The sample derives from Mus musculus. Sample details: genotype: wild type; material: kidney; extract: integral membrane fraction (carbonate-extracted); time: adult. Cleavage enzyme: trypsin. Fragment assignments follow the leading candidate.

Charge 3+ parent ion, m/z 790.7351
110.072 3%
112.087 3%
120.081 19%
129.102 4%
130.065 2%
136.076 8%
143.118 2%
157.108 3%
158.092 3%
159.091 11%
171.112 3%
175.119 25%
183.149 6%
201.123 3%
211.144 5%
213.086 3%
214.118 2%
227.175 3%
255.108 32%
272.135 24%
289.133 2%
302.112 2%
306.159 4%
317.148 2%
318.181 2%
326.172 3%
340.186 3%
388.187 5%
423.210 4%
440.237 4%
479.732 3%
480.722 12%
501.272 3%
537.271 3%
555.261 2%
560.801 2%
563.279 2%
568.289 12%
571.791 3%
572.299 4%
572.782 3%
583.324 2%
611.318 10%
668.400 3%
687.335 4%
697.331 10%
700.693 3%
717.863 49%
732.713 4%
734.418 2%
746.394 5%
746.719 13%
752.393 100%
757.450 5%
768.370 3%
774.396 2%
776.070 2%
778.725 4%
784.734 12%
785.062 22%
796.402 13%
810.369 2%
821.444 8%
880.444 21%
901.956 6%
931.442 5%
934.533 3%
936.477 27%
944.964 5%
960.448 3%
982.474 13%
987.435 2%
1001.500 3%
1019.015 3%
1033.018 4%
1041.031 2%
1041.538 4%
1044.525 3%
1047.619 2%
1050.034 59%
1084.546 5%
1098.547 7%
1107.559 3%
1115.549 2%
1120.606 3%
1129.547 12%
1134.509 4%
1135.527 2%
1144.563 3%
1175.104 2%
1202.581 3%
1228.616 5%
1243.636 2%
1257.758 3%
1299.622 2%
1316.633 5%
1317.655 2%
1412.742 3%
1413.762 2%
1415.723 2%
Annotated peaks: y1 +R = 175.119; y2 +M = 306.159; y4 +YV = 568.289; y5 +E = 697.331; y6 +V = 796.402; y7 +W = 982.474; y8 +F = 1129.547; y9 +V = 1228.616; y11 +LA = 1412.742; y14²⁺ +PLD[+21.9819] = 880.444; y15²⁺ +E = 944.964; y16²⁺ +I = 1001.500; y17²⁺ +P = 1050.034; y18³⁺ +R = 752.393; b2 +DR = 272.135; b5 +PIE = 611.318; b7 +PL = 821.444; b8²⁺ +D[+21.9819] = 479.732; b10²⁺ +LA = 571.791; b15²⁺ = 901.956; b17²⁺ +YV = 1033.018; b18²⁺ +M = 1098.547; y1-H2O = 157.108; y1-NH3 = 158.092; y2-NH3 = 289.133; y17-H2O²⁺ = 1041.031; b2-NH3 = 255.108; b10-NH3²⁺ = 563.279; parent-H2O³⁺ = 784.734; parent-NH3³⁺ = 785.062; internal AV-CO = 143.118; internal AV = 171.112; internal PI-CO = 183.149; internal PI = 211.144; internal AVF = 318.181; internal PIE = 340.186; internal PIEPLD[+21.9819] = 687.335; imm(R-NH3) = 112.087; imm(F) = 120.081; imm(Y) = 136.076; imm(W) = 159.091; y17-H2O²⁺+i = 1041.538
Proposed peptide: DRPIEPLDLAVFWVEYVMR with a sodium ion in place of a proton (+21.982 Da); the site is not settled
Conf.: 90%
Alternatives: n/a